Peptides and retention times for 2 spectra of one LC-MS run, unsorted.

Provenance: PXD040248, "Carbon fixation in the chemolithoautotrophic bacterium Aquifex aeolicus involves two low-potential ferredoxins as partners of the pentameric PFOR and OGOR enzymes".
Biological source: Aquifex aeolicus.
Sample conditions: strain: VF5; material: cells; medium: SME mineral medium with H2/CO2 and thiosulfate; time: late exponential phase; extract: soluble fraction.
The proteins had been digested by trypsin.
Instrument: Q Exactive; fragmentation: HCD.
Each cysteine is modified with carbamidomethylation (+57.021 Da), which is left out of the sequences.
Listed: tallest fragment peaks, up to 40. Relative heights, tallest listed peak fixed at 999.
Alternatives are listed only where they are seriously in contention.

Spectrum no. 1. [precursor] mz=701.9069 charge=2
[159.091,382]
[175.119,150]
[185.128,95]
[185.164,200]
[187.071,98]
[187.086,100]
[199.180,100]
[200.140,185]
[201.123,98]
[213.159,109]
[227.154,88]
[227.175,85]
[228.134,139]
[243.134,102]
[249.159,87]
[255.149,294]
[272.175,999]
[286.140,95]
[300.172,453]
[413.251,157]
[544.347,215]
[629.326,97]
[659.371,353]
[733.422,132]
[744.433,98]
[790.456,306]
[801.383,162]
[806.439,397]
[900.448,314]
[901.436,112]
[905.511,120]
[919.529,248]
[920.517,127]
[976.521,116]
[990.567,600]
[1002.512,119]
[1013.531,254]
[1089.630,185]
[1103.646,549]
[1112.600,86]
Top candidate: WILALFN[+0.9840]GQVLK, probability 99%
Assigned peaks: 159.09: Imm-W; 185.13: LA internal; 185.16: VL-CO internal; 199.18: IL-CO internal; 200.14: QV-CO internal; 213.16: VL internal; 227.18: IL internal; 228.13: QV internal; 272.18: a2; 300.17: b2; 413.25: b3; 544.35: y5; 659.37: y6; 744.43: b6; 806.44: y7; 919.53: y8; 990.57: y9; 1103.65: y10
Elution time: 140.9 minutes

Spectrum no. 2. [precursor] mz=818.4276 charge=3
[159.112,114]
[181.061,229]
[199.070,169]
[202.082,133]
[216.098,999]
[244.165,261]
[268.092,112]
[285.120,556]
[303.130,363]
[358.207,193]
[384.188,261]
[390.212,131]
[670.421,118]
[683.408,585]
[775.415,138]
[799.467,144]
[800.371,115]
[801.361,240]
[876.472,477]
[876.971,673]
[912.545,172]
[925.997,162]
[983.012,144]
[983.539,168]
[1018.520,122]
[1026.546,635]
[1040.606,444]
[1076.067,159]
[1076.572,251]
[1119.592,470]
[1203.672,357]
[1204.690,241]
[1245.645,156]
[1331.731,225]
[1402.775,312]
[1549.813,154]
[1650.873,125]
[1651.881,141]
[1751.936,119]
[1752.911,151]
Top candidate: SQSVSNVTTFAQYGALEALKNPK, probability 99%
Assigned peaks: 199.07: b2-NH3; 202.08: SN internal; 216.10: b2; 244.17: y2; 285.12: b3-H2O; 303.13: b3; 358.21: y3; 384.19: b4-H2O; 670.42: y6; 775.42: y14^2; 799.47: y7; 876.47: y16^2; 876.97: y16^2 iso1; 912.55: y8; 926.00: y17^2; 983.01: y18^2; 1026.55: y19^2; 1040.61: y10; 1076.07: y20^2; 1076.57: y20^2 iso1; 1119.59: y21^2; 1203.67: y11; 1331.73: y12; 1402.78: y13; 1549.81: y14; 1650.87: y15; 1651.88: y15 iso1; 1751.94: y16
Elution time: 124.5 minutes